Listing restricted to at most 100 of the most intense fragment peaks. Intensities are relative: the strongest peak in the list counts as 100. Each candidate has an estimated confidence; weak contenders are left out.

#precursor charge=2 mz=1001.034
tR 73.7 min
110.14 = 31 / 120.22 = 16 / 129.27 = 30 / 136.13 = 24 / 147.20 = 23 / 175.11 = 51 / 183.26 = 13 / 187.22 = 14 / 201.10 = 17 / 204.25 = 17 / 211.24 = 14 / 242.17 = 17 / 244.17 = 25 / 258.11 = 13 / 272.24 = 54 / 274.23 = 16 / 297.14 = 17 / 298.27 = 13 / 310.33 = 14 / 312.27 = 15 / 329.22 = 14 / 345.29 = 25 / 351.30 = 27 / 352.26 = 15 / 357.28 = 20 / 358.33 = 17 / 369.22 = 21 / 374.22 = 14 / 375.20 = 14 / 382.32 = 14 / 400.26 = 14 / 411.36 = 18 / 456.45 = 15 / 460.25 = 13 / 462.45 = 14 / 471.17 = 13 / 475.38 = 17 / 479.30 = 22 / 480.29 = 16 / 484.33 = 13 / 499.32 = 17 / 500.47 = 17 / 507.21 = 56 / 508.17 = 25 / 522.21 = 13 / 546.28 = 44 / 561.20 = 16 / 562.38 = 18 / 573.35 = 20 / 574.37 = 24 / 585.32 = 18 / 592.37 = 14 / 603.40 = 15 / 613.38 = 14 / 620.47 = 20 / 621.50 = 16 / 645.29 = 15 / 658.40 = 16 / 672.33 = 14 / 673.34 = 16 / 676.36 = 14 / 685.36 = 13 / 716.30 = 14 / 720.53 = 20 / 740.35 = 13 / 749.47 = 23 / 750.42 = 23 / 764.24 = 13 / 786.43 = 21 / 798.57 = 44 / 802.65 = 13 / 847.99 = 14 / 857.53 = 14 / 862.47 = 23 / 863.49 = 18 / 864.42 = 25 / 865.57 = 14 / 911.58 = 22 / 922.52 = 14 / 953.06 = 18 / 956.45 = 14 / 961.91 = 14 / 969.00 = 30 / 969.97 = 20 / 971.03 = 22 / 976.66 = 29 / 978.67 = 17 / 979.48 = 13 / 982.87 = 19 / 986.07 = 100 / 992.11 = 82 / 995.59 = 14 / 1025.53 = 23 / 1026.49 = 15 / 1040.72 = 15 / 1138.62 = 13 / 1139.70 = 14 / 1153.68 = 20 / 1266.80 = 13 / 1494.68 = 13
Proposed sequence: GDTINYALLEIPSDKVPR (98%)
Mods: none | Molecular formula: C89H145N23O29 | Monoisotopic mass: 2000.0579 Da | Explained intensity: 19% | Measured neutral mass: 2000.053 Da | Residues the ladder does not order: G1-T3, I4-A7, P12-D14, K15-V16
Matched peaks:
m/z 175.11: y1
m/z 272.24: y2
m/z 499.32: y4
m/z 798.57: y7
m/z 911.58: y8
m/z 1040.72: y9
m/z 1153.68: y10
m/z 1266.80: y11
m/z 274.23: b3
m/z 369.22: b4-H2O
m/z 484.33: b5-NH3
m/z 992.11: p-H2O^2+
m/z 136.13: imm(Y)

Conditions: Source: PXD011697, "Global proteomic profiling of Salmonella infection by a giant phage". The sample material stems from Salmonella phage SPN3US. Experimental condition: material: cells; medium: M9CA medium with glucose. Digestion protease: trypsin. Spectra from Orbitrap Fusion Lumos. Fragment m/z values are accurate only to about 0.5.